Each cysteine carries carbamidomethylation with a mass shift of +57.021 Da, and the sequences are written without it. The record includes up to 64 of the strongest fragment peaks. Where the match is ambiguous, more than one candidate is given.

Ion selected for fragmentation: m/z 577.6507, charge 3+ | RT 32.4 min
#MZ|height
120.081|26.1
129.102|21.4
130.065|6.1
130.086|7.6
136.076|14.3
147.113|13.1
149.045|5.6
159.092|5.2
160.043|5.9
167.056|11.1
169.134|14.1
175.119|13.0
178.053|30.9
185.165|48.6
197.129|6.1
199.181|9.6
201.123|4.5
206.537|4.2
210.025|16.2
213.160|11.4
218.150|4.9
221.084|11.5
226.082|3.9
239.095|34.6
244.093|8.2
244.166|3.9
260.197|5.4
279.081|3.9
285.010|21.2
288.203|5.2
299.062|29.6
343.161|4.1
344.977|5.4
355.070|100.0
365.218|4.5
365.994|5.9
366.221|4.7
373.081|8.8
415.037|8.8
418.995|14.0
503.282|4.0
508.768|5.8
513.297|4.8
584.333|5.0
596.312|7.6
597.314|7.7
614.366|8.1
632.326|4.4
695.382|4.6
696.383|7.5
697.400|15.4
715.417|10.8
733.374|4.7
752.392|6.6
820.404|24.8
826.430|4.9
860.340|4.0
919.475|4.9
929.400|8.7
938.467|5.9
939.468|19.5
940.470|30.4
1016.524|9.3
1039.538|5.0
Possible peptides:
1. KSVWLTPVSTENEIK, probability 99%
Mods: none | Elemental formula: C78H127N19O25 | Calculated mass: 1729.9251 Da | Error: +3.0 ppm | Residues the ladder does not order: K1-L5, N12-E13
Ion assignments: 820.404 -> y7, 129.102 -> y1-H2O, 697.400 -> b6-H2O, 147.113 -> y1, 715.417 -> b6, 1016.524 -> y9, 614.366 -> b5, 130.086 -> y1-NH3, 508.768 -> y9^2, 260.197 -> y2, 159.092 -> imm W, 919.475 -> y8, 733.374 -> y6, 632.326 -> y5, 503.282 -> y4

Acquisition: Origin (species): Homo sapiens. Recorded for this sample: material: oocyte (single cell); time: metaphase II; treatment: in vitro maturation. Protease used: trypsin. Data were collected with HCD fragmentation on Q Exactive HF.